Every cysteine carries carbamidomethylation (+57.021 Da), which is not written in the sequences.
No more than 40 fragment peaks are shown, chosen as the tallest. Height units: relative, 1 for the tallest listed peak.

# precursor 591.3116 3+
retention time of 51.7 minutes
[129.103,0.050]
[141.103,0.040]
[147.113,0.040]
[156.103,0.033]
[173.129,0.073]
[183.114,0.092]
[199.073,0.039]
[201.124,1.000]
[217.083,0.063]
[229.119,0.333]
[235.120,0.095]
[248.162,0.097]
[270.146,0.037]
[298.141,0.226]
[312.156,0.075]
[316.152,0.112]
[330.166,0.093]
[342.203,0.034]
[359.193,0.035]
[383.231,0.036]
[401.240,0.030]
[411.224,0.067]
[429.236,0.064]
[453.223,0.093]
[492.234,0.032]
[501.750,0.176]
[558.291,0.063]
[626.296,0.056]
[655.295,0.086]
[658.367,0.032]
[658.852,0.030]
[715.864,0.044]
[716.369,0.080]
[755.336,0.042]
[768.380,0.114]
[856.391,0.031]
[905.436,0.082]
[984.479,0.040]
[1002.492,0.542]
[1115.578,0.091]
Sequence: DLLDTVLPHLYN(+0.98)ETK (0.98)
PTMs: deamidation on N12; Elemental formula: C80H126N18O27; Precursor mass error: +5.1 ppm; Matched intensity: 87%; Backbone bonds with an ion: 10 of 14; Organism: Homo sapiens; Order not shown by the fragments: D1-L2, D4-V6, N12-E13
Peak labels:
y1	147.113
y2	248.162
y4	492.234
y5	655.295
y6	768.380
y7	905.436
y7^2+	453.223
y8	1002.492
y8^2+	501.750
y9	1115.578
y9^2+	558.291
y12^2+	715.864
b2	229.119
b3	342.203
y1-18	129.103
y3-18	359.193
y8-18	984.479
a2	201.124
int. DT-18	199.073
int. DT	217.083
int. PH	235.120
int. DTV-18	298.141
int. LDT-18	312.156
int. DTV	316.152
int. LDT	330.166
int. LDTV	429.236
int. PHLYN(+0.98)	626.296
int. PHLYN(+0.98)E	755.336

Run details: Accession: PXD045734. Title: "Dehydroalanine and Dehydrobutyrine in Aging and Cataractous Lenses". The biological material was derived from Homo sapiens. Lens regions homogenized and split into water-soluble, urea-soluble and urea-insoluble fractions; reduced, alkylated, trypsin-digested, STAGE-tip cleaned; nanoLC C18 90-min gradient, Q Exactive Plus, data-dependent HCD MS/MS. The sample: material: lens fiber cells; extract: urea-insoluble fraction; lens region: outer nucleus. Digestion of the proteins employed trypsin. Fragmentation was done with HCD.